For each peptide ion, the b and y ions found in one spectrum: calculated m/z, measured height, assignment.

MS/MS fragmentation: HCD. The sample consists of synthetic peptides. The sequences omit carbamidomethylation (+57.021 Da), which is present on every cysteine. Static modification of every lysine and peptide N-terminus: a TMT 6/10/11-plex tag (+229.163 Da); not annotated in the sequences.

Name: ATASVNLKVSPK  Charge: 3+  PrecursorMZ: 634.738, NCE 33
301.21: I = 23 b1
376.28: I = 15 y1
402.26: I = 15 b2
473.33: I = 46 y2
508.85: I = 15 y5^2+
560.36: I = 46 y3
565.39: I = 15 y6^2+
622.39: I = 100 b8^2+
659.43: I = 31 y4
671.93: I = 54 b9^2+
715.46: I = 46 y9^2+
750.98: I = 8 y10^2+
773.44: I = 8 b6
801.50: I = 23 y11^2+

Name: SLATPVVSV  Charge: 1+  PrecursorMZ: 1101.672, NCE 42
205.12: I = 6 y2
317.20: I = 99 b1
430.29: I = 100 b2
501.32: I = 92 b3
602.37: I = 31 b4
699.42: I = 2 b5
798.49: I = 3 b6

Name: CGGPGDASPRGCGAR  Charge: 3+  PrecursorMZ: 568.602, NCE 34
175.12: I = 6 y1
390.20: I = 3 b1
447.22: I = 1 b2
466.23: I = 100 y9^2+
504.24: I = 6 b3
520.23: I = 3 y5
592.79: I = 1 b10^2+
600.78: I = 1 y12^2+
601.30: I = 1 b4
629.29: I = 1 y13^2+
657.80: I = 4 y14^2+
658.32: I = 4 b5
729.82: I = 2 b13^2+
765.34: I = 7 b14^2+
773.34: I = 38 b6
844.38: I = 3 b7
931.45: I = 2 y9

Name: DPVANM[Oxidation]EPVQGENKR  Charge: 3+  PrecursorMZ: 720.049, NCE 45
175.12: I = 20 y1
323.71: I = 5 y3^2+
345.20: I = 100 b1
388.23: I = 1 y4^2+
416.75: I = 2 y5^2+
442.25: I = 22 b2
480.77: I = 3 y6^2+
530.31: I = 2 y7^2+
532.38: I = 3 y2
541.32: I = 35 b3
578.84: I = 18 y8^2+
612.36: I = 31 b4
643.36: I = 3 y9^2+
646.42: I = 4 y3
726.40: I = 26 b5
775.46: I = 2 y4
809.41: I = 6 y12^2+
832.48: I = 8 y5
960.54: I = 5 y6
1059.61: I = 2 y7
1156.66: I = 12 y8
1285.71: I = 2 y9

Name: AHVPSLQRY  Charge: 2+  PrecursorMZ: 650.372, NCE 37
182.08: I = 9 y1
301.21: I = 49 b1
338.18: I = 5 y2
361.21: I = 13 b5^2+
438.27: I = 84 b2
537.33: I = 79 b3
559.84: I = 13 b8^2+
721.42: I = 8 b5
763.41: I = 100 y6
862.48: I = 30 y7
962.56: I = 5 b7
999.54: I = 39 y8

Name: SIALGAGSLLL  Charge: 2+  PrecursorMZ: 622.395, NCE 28
132.10: I = 4 y1
245.19: I = 75 y2
358.27: I = 4 y3
501.32: I = 12 b3
502.32: I = 4 y5
614.41: I = 29 b4
630.38: I = 2 y7
671.43: I = 27 b5
742.47: I = 23 b6
743.47: I = 8 y8
799.49: I = 19 b7
886.52: I = 94 b8
999.60: I = 100 b9
1112.69: I = 6 b10

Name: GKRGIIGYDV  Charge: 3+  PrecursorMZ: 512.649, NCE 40
118.09: I = 65 y1
233.11: I = 65 y2
322.73: I = 3 b2^2+
400.78: I = 15 b3^2+
429.29: I = 15 b4^2+
485.83: I = 26 b5^2+
542.37: I = 24 b6^2+
570.88: I = 100 b7^2+
652.42: I = 24 b8^2+
709.93: I = 59 b9^2+

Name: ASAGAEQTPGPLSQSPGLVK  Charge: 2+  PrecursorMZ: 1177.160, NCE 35
301.21: I = 18 b1
376.28: I = 55 y1
388.24: I = 19 b2
459.28: I = 17 b3
475.34: I = 21 y2
516.30: I = 20 b4
587.34: I = 27 b5
588.43: I = 8 y3
627.88: I = 1 y10^2+
645.45: I = 6 y4
704.92: I = 9 y12^2+
716.38: I = 45 b6
742.50: I = 100 y5
755.45: I = 2 y13^2+
829.53: I = 40 y6
844.44: I = 67 b7
945.48: I = 82 b8
957.59: I = 11 y7
1042.54: I = 2 b9
1044.63: I = 23 y8
1099.56: I = 13 b10
1157.71: I = 3 y9
1196.61: I = 1 b11
1254.76: I = 16 y10
1309.69: I = 8 b12
1311.78: I = 11 y11
1396.73: I = 6 b13
1408.84: I = 71 y12
1509.88: I = 10 y13
1524.79: I = 8 b14
1611.82: I = 8 b15
1637.94: I = 4 y14
1766.98: I = 3 y15
1878.98: I = 2 b18
1895.04: I = 1 y17
1978.04: I = 3 b19

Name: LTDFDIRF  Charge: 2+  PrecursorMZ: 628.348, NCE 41
166.09: I = 3 y1
322.19: I = 8 y2
343.25: I = 20 b1
435.27: I = 100 y3
444.30: I = 9 b2
545.81: I = 1 b7^2+
550.30: I = 9 y4
559.33: I = 55 b3
697.37: I = 9 y5
706.40: I = 9 b4
821.42: I = 61 b5
913.44: I = 3 y7
934.51: I = 3 b6

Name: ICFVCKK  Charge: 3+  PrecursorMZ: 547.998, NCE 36
343.25: I = 36 b1
367.27: I = 7 y2^2+
376.28: I = 27 y1
447.29: I = 14 y3^2+
496.82: I = 16 y4^2+
503.28: I = 16 b2
570.35: I = 23 y5^2+
633.86: I = 7 b6^2+
650.37: I = 100 y6^2+
733.53: I = 4 y2
749.42: I = 14 b4
893.56: I = 15 y3
909.45: I = 5 b5
992.63: I = 4 y4